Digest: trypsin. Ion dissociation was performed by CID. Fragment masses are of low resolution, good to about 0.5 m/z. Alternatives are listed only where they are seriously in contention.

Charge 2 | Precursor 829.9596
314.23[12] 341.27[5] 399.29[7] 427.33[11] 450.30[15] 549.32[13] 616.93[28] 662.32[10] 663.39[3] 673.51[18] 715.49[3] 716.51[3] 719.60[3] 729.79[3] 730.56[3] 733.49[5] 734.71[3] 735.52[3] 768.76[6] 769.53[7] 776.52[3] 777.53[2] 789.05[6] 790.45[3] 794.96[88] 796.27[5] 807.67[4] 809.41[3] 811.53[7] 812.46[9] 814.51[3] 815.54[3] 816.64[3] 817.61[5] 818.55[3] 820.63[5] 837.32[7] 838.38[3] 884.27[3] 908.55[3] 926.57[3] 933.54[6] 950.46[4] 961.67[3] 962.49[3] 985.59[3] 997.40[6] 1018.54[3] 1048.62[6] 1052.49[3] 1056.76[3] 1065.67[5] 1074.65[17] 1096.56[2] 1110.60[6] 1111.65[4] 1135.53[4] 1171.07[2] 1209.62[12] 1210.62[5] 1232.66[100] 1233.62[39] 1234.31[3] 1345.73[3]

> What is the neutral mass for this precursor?
1657.905 Da [(m/z − 1.00728) × 2].

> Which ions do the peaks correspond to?
314.23 = b3 | 399.29 = a4 | 427.33 = b4 | 450.30 = y3 | 549.32 = y4 | 616.93 = y11++ | 662.32 = y5 | 663.39 = y5 isotope | 673.51 = y12++ | 715.49 = y6-H2O | 716.51 = y6-NH3 | 733.49 = y6 | 908.55 = b9-H2O | 926.57 = b9 | 933.54 = y8 | 1048.62 = y9 | 1110.60 = b11 | 1111.65 = b11 isotope | 1135.53 = y10 | 1209.62 = b12 | 1210.62 = b12 isotope | 1232.66 = y11 | 1233.62 = y11 isotope | 1345.73 = y12

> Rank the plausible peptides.
AELLPSDVTALVFQR
Confidence: almost certain

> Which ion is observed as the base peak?
At m/z 1232.66: y11, corresponding to the last 11 residues (PSDVTALVFQR), charge 1+.

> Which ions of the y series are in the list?
y3, y4, y5, y6, y8, y9, y10, y11 and y12.